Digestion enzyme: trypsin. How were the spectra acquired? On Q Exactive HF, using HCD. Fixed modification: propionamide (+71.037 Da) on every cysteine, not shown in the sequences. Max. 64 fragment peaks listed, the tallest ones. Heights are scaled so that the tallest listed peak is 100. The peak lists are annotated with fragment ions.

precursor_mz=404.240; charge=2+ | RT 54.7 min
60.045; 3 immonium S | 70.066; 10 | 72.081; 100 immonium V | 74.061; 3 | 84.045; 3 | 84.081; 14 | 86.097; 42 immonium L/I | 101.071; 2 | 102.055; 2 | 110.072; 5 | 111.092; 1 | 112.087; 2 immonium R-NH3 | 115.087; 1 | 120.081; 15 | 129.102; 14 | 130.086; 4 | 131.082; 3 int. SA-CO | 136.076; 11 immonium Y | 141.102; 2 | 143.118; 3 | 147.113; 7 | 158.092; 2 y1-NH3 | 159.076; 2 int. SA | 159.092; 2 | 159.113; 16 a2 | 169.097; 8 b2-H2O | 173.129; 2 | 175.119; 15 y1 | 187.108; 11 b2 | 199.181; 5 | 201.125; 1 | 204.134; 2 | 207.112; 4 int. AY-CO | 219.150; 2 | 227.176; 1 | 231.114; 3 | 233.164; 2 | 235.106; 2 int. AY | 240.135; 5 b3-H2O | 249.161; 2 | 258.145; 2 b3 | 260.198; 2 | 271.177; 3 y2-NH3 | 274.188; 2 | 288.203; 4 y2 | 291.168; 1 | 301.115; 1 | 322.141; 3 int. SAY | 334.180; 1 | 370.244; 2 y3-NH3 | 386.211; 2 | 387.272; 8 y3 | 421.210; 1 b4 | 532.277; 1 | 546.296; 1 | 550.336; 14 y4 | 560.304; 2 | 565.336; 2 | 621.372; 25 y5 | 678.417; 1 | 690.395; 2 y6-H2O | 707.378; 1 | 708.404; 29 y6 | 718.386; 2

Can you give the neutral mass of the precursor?
Neutral mass = 2 × (m/z − 1.00728) = 806.465 Da.

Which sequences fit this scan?
VSAYVLR
Estimated probability: 99%

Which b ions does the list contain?
b2, b3 and b4.

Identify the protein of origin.
Paraneoplastic antigen Ma2 (PNMA2, Q9UL42), residues 265 to 271.